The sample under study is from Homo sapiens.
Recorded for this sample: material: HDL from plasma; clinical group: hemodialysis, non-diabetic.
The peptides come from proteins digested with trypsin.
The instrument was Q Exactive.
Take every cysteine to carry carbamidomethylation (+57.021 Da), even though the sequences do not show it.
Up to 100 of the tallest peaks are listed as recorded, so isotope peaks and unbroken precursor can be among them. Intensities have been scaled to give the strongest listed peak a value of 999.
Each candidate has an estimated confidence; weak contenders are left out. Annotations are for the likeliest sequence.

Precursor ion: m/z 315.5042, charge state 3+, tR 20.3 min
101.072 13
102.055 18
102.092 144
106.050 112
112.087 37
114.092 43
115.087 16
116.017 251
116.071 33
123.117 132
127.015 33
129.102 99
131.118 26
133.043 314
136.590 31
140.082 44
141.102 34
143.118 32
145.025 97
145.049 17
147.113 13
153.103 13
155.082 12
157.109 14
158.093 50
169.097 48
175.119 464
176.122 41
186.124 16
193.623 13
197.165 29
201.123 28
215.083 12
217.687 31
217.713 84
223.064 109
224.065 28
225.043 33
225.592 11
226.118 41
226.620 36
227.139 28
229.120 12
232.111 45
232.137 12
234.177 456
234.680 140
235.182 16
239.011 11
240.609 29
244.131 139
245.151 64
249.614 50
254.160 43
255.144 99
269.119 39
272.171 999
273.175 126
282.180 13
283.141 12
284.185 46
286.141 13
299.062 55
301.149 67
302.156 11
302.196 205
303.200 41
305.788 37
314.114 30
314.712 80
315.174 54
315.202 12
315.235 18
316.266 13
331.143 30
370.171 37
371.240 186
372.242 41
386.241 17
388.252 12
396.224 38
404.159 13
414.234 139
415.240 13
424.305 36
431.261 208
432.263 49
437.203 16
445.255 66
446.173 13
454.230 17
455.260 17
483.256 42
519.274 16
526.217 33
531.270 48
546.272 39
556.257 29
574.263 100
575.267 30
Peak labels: y2 272.171, y1 175.119, imm. C(cam) 133.043, y3 371.240, b2 244.131, b4 414.234, y2 13C 273.175, b5 574.263, y2-NH3 255.144, b3 301.149, y1-NH3 158.093, y4 531.270, y2-H2O 254.160, y3 13C 372.242, b2-H2O 226.118, y1 13C 176.122, a5 546.272, b4-H2O 396.224, imm. R-NH3 112.087, y2²⁺ 136.590, b5 13C 575.267, GLC internal 331.143, b5-H2O 556.257, a4 386.241, y3²⁺ 186.124, y1-H2O 157.109, b4 13C 415.240, DGL internal 286.141, DGLC internal 446.173, b3-H2O 283.141
Proposed peptide: KDGLCVPR
Reliability: confident, 99%
Modifications: only the fixed ones
Calculated monoisotopic mass: 943.4909 Da
Explained intensity: 46%
Backbone bonds with an ion: 6 of 7
From protein: Apolipoprotein M (APOM, O95445)
Location: 91-98
Organism: Homo sapiens
Observed mass: 943.491 Da
Peptide ends: one end was not made by the enzyme